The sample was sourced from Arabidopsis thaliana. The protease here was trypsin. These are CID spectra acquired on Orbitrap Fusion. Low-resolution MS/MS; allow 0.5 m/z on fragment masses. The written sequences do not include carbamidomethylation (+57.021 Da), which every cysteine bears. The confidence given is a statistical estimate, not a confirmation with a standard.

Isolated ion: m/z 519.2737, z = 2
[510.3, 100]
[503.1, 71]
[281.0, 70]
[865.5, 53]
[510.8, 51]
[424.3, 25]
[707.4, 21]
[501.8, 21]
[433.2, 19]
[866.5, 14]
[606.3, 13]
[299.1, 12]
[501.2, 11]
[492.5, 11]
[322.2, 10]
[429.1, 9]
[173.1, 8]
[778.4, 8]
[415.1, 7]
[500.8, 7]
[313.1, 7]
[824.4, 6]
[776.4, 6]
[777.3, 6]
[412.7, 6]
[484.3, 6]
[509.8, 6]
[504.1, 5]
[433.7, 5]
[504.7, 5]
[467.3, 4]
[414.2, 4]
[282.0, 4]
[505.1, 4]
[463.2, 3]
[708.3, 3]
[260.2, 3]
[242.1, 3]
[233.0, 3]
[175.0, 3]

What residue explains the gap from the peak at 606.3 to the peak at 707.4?
The interval measures 101.1 and matches threonine (T), residue mass 101.0.

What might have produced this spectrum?
TASATNGIFR
Estimated confidence: 99%

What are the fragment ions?
| m/z | ion |
|---|---|
| 173.1 | b2 |
| 175.0 | y1 |
| 242.1 | b3-18 |
| 260.2 | b3 |
| 313.1 | b4-18 |
| 322.2 | y2 |
| 414.2 | b5-18 |
| 424.3 | y8-18(2+) |
| 433.2 | y8(2+) |
| 510.3 | precursor-18(2+) |
| 606.3 | y5 |
| 707.4 | y6 |
| 708.3 | y6+i |
| 778.4 | y7 |
| 865.5 | y8 |
| 866.5 | y8+i |

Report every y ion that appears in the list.
y1, y2, y5, y6, y7 and y8.

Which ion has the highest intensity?
That's precursor-18(2+) at m/z 510.3, in other words the whole peptide after loss of water.

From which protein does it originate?
Nucleoporin-like protein (At5g20200, F4K465), residues 551 to 560 (not unique: other genes encoding it, 2).

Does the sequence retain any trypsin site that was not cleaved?
Zero missed sites.